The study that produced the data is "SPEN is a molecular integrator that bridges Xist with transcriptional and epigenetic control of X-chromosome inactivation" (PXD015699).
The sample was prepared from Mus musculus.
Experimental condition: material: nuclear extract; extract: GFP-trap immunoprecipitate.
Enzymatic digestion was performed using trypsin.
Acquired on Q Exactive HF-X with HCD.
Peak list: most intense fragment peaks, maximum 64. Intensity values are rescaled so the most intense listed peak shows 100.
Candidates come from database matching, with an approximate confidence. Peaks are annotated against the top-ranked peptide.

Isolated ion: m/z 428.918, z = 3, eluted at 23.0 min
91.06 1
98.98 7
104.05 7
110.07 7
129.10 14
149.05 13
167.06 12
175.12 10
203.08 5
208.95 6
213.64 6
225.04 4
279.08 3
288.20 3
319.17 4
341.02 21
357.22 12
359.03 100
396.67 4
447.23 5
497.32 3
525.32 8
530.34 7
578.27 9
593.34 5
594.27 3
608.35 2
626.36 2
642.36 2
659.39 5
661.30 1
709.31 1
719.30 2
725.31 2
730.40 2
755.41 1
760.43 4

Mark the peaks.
{"y1 +R": 175.12, "y2 +L": 288.20, "y4 +NK": 530.34, "y5 +E": 659.39, "y6 +T": 760.43, "b3 +RLS": 357.22, "b5 +PA": 525.32, "b6 +T": 626.36, "b7 +E": 755.41, "y5-NH3": 642.36, "b6-H2O": 608.35, "a5": 497.32}

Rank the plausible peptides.
RLSPATENKLR
Confidence in the match: secure, 99%
Looks chimeric with: MM(ox)MQSGR [z=2] - b2 279.08, y3 319.17, y4 447.23, y5 578.27, y6 725.31